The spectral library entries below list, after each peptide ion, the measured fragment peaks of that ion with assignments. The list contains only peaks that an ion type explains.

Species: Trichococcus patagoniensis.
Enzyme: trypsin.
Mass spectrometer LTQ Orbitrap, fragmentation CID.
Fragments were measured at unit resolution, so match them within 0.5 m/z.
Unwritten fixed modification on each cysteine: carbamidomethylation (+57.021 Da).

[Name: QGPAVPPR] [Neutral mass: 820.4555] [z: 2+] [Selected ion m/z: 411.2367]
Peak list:
318.65 ... 0.05 (y(6)^2+)
335.98 ... 0.02 (b(4)-H2O)
369.21 ... 0.48 (y(3))
402.28 ... 1.00 (precursor-H2O^2+)
435.12 ... 0.04 (b(5)-H2O)
452.95 ... 0.08 (b(5))
636.26 ... 0.03 (y(6))
Chance of being right: 98%

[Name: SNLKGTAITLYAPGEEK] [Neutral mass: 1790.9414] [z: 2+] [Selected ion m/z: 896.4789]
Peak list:
559.27 ... 0.60 (y(5))
601.25 ... 0.14 (b(6))
630.19 ... 0.44 (y(6))
644.04 ... 0.56 (a(7))
739.45 ... 0.32 (y(14)^2+)
785.31 ... 0.31 (b(8))
793.23 ... 0.38 (y(7))
795.76 ... 0.18 (y(15)^2+)
887.32 ... 0.21 (precursor-H2O^2+)
906.25 ... 0.22 (y(8))
999.48 ... 0.15 (b(10))
1007.25 ... 0.66 (y(9))
1008.41 ... 0.11 (y(9) isotope)
1120.28 ... 0.41 (y(10))
1144.32 ... 0.11 (b(11)-H2O)
1162.25 ... 0.32 (b(11))
1191.36 ... 0.28 (y(11))
1215.55 ... 0.20 (b(12)-H2O)
1233.32 ... 0.71 (b(12))
1234.49 ... 0.19 (b(12) isotope)
1292.60 ... 0.12 (y(12))
1349.39 ... 1.00 (y(13))
1350.59 ... 0.16 (y(13) isotope)
1477.59 ... 0.12 (y(14))
1516.60 ... 0.15 (b(15))
Chance of being right: 99%